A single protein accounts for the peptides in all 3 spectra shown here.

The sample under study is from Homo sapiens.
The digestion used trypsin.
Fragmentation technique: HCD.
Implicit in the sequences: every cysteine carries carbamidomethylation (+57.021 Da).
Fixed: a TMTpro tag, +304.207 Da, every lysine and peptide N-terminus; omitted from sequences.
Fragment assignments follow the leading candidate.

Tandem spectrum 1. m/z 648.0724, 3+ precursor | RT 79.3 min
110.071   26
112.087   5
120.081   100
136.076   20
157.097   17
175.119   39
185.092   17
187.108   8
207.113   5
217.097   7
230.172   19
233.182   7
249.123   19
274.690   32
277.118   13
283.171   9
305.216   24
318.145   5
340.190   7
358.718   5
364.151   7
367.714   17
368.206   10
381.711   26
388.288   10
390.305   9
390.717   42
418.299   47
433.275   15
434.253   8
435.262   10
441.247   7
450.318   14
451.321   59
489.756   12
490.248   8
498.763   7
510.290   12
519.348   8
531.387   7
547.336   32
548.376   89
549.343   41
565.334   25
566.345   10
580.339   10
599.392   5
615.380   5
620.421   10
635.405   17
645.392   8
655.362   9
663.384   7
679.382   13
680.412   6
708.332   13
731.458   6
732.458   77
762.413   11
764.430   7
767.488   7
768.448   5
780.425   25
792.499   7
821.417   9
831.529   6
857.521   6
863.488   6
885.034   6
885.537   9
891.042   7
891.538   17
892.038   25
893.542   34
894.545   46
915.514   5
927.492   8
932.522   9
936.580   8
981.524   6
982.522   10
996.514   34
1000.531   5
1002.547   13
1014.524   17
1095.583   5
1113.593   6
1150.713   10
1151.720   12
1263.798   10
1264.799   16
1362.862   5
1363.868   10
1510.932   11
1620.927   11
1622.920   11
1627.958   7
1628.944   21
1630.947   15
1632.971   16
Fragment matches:
120.081	imm. F
175.119	y1
893.542	b5
305.216	intact tag
433.275	b1
1151.720	y7 13C
580.339	b2
1263.798	y8
1150.713	y7
936.580	y5
792.499	b4
1362.862	y9
112.087	imm. R-NH3
Shortlist:
  QFVLTLSELKR	near certain, 98%

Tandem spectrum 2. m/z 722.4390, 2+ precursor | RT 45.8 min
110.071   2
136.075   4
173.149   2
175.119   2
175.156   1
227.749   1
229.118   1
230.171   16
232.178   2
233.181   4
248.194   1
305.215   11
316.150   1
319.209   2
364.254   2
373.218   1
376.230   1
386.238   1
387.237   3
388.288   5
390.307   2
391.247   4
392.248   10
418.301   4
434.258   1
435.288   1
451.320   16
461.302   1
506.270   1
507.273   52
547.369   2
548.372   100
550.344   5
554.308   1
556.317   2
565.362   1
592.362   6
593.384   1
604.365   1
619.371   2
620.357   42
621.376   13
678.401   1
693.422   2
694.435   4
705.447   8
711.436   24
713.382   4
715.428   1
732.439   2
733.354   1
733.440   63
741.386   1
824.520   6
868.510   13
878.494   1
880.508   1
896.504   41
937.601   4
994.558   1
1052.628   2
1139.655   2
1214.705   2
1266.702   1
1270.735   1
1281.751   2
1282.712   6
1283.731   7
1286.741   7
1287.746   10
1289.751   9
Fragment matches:
548.372	y2
733.440	b4
507.273	b2
620.357	b3
896.504	b5
711.436	y3
451.320	y1
868.510	a5
305.215	intact tag
392.248	b1
705.447	a4
824.520	y4
592.362	a3
136.075	imm. Y
937.601	y5
364.254	a1
693.422	y3-H2O
1052.628	y6
715.428	b4-H2O
229.118	int DI
878.494	b5-H2O
Shortlist:
  SDILYPK	near certain, 99%

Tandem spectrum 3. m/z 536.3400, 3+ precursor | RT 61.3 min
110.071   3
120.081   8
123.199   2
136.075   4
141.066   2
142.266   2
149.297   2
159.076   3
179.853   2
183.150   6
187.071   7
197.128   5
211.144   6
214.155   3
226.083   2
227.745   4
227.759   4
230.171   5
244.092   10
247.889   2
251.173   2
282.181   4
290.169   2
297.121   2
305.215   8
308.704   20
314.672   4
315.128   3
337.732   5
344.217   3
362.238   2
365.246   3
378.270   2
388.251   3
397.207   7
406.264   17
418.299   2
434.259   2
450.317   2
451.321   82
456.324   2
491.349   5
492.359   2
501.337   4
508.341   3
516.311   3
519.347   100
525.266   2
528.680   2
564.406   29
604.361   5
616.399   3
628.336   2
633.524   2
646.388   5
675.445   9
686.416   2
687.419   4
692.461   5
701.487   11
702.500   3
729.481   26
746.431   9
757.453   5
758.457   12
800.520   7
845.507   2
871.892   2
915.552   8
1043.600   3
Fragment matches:
519.347	b2
451.321	y1
564.406	y2
729.481	b4
406.264	b1
701.487	a4
244.092	int DQ
675.445	y3-NH3
915.552	b6
305.215	intact tag
397.207	int PLAD
800.520	b5
187.071	int AD
211.144	int LP
183.150	int LP-CO
491.349	a2
692.461	y3
501.337	b2-H2O
282.181	int PLA
315.128	int ADQ
159.076	int AD-CO
1043.600	b7
616.399	b3
525.266	int PLADQ
378.270	a1
Shortlist:
  TLPLADQIK	near certain, 99%

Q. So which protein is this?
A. DNA-directed RNA polymerase III subunit RPC5 (POLR3E, Q9NVU0).

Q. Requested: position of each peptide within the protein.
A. TLPLADQIK (275-283), SDILYPK (329-335), QFVLTLSELKR (573-583).

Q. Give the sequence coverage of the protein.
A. 4%, that is 27 of 708 residues.